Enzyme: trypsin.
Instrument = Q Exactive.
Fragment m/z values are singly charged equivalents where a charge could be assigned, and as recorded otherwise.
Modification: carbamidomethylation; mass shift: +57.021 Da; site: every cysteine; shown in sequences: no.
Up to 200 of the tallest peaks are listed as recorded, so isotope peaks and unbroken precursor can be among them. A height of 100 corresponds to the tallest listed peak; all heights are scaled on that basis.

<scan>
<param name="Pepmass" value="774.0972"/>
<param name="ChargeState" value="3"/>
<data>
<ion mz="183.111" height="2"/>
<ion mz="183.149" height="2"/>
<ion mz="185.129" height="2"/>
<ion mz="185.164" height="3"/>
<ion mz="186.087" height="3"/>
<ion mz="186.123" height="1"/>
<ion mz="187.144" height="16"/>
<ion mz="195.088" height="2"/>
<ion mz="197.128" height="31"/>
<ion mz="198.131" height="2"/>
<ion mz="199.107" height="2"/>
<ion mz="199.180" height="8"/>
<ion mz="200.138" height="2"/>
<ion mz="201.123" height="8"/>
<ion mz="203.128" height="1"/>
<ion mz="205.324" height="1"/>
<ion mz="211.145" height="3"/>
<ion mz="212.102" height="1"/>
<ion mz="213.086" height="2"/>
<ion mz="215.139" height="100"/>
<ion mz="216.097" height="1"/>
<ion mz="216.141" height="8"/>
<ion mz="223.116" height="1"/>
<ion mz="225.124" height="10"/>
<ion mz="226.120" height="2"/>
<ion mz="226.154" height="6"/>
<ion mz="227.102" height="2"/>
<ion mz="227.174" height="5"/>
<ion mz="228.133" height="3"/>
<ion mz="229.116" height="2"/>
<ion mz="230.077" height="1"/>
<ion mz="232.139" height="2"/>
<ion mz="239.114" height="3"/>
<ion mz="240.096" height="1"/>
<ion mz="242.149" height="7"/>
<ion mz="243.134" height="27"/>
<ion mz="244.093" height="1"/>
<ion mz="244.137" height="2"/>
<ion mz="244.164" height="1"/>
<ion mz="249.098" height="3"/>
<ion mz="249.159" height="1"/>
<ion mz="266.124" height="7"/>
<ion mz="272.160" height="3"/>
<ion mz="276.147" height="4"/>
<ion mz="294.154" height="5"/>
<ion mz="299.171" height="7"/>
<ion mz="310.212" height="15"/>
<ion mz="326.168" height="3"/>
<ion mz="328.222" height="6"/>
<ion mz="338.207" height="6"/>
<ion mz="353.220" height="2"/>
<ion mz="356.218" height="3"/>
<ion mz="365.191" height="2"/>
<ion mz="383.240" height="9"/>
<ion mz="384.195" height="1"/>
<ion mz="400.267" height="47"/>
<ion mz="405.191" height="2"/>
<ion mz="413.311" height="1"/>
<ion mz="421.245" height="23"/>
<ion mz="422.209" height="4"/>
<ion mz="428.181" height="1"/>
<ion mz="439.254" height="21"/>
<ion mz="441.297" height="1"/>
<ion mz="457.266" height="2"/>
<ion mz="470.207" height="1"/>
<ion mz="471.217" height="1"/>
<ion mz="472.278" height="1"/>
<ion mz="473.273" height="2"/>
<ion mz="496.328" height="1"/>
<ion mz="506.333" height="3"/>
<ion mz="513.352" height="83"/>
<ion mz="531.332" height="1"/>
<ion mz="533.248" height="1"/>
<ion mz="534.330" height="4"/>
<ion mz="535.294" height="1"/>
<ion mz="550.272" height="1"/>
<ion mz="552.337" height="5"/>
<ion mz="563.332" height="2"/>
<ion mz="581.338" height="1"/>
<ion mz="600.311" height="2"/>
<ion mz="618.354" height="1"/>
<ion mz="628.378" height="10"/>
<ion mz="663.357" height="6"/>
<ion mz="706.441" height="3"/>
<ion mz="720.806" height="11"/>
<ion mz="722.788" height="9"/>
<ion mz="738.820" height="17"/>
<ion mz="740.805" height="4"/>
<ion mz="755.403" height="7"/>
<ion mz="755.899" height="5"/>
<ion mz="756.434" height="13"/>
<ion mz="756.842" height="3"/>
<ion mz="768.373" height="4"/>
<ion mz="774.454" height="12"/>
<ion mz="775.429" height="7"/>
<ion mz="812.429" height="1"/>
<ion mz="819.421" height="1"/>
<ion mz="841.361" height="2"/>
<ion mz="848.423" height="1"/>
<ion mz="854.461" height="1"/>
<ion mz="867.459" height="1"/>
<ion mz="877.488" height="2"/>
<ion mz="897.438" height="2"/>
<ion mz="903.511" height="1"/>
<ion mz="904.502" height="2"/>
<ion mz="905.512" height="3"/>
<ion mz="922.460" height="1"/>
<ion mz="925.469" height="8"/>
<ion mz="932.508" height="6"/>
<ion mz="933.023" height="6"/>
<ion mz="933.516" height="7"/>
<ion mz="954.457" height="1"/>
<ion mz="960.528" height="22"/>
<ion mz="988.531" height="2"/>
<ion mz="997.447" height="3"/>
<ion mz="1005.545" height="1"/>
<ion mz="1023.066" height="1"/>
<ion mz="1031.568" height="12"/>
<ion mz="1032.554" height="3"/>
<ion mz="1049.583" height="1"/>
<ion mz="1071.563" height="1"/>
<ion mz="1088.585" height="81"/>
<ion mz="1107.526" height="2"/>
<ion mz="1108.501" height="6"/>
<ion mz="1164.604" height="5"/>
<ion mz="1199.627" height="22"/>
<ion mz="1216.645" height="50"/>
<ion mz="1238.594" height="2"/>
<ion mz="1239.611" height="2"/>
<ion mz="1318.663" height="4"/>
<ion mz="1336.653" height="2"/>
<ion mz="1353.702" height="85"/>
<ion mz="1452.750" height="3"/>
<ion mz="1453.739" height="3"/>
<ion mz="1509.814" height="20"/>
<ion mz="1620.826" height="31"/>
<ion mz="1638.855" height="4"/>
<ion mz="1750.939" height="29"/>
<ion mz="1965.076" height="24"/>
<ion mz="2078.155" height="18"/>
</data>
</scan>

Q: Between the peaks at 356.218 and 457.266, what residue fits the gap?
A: Delta = 101.048; match: threonine (T) (residue mass 101.048).

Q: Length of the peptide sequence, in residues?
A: Residue count: 21.

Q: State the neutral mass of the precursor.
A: Taking the proton mass 1.00728 off the m/z and then multiplying by 3 gives 2319.270 Da.

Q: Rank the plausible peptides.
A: EILTLLQGVHQGAGFQDIPKR, 0.99

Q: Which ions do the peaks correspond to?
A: a2 215.139; y12 1353.702; y4 513.352; y10 1088.585; y11 1216.645; y3 400.267; y15-17 1620.826; y16 1750.939; b2 243.134; y18 1965.076; y8 960.528; y11-17 1199.627; b4-18 439.254; y19 2078.155; y6 756.434; y9 1031.568; b2-18 225.124; y5 628.378; y3-17 383.240; internal IL-28 199.180; a2 13C 216.141; internal LQ 242.149; internal HQ 266.124; y14^2 755.403; internal LQG 299.171; b3-18 338.207; y17^2 932.508; internal PK 226.154; a3 328.222; internal IL 227.174; b5-18 552.337; y14^2 13C 755.899; internal GVH 294.154; internal QG 186.087; internal IP 211.145; b3 356.218; y11-17^2 600.311; b2 13C 244.137; b4 457.266; internal VHQ 365.191; internal IP-28 183.149; y10-17 1071.563; y16-17^2 867.459; y7 903.511; y4-17 496.328; internal QD-28 216.097; internal QD 244.093

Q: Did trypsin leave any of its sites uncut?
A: Number missed: 1, directly after K20.